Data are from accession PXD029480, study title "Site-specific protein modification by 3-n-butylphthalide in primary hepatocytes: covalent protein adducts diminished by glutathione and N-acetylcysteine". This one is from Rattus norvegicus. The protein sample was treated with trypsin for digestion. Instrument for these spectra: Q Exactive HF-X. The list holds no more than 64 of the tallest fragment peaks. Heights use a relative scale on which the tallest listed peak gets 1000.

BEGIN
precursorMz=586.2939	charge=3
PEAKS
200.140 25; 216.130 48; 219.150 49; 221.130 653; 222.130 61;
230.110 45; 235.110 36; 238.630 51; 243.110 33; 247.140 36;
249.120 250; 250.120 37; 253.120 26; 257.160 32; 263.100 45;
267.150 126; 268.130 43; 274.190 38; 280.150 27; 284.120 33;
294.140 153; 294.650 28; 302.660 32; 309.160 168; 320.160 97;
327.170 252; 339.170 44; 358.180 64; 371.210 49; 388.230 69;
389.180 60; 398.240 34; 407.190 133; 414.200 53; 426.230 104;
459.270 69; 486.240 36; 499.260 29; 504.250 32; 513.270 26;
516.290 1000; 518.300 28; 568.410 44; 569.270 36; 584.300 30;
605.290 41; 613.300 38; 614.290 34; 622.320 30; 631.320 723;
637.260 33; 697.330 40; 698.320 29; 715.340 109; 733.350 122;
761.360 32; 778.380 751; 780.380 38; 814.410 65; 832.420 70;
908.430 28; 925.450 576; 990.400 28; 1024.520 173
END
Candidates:
#1 TFASPTQVFFDGANVR - 99%
Modifications: none
Mass error: +1.0 ppm
Share of listed intensity explained: 74%
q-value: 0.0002
Measured neutral mass: 1755.860 Da
Termini: one end was not made by the enzyme
Order not shown by the fragments: T1-F2, V15-R16
Fragment matches: y2 +VR at 274.190 | y3 +N at 388.230 | y4 +A at 459.270 | y5 +G at 516.290 | y6 +D at 631.320 | y7 +F at 778.380 | y8 +F at 925.450 | y9 +V at 1024.520 | b2 +TF at 249.120 | b3 +A at 320.160 | b4 +S at 407.190 | b5 +P at 504.250 | b6 +T at 605.290 | b7 +Q at 733.350 | b8 +V at 832.420 | y2-NH3 at 257.160 | y3-NH3 at 371.210 | y5-NH3 at 499.260 | y6-H2O at 613.300 | y6-NH3 at 614.290 | y7-NH3 at 761.360 | y8-NH3 at 908.430 | b4-H2O at 389.180 | b5-H2O at 486.240 | b7-H2O at 715.340 | b8-H2O at 814.410 | a2 at 221.130 | internal GAN at 243.110 | internal FD at 263.100 | internal SPTQ at 414.200